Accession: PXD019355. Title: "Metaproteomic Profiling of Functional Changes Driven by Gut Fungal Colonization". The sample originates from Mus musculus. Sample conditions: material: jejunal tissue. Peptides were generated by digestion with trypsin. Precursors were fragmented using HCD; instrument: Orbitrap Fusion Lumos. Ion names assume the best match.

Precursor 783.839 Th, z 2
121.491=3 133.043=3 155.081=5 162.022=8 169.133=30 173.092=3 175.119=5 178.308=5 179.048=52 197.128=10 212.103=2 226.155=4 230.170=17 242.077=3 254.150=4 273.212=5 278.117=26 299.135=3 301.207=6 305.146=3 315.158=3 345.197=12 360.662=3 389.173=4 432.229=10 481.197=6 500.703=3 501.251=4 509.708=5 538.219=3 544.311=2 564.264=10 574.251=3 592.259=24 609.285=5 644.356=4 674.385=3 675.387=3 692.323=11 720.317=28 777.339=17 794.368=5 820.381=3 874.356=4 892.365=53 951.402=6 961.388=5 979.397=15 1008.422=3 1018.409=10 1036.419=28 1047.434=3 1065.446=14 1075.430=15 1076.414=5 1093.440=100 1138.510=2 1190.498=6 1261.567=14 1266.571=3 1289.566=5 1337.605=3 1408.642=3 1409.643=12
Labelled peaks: immonium C(cam) 133.043 | int GP 155.081 | int PV-CO 169.133 | y(1) 179.048 | int PV 197.128 | int GGP 212.103 | tag ion 230.170 | int GPV 254.150 | y(2) 278.117 | int SGGP 299.135 | b(1) 345.197 | b(2) 432.229 | a(3) 564.264 | b(3)-H2O 574.251 | b(3) 592.259 | a(4) 692.323 | b(4) 720.317 | b(5) 777.339 | b(6)-H2O 874.356 | b(6) 892.365 | a(7) 951.402 | b(7)-H2O 961.388 | b(7) 979.397 | a(8) 1008.422 | b(8)-H2O 1018.409 | b(8) 1036.419 | a(9) 1065.446 | b(9)-H2O 1075.430 | b(9)-NH3 1076.414 | b(9) 1093.440 | b(10) 1190.498 | a(11) 1261.567 | b(11) 1289.566
Proposed sequence: (+229.16)-DSC(+57.02)QGDSGGPVVC(+57.02) [firm, 99%]
Theoretical neutral mass: 1565.6653 Da
Backbone bonds with an ion: 12 of 12
Neutral mass: 1565.663 Da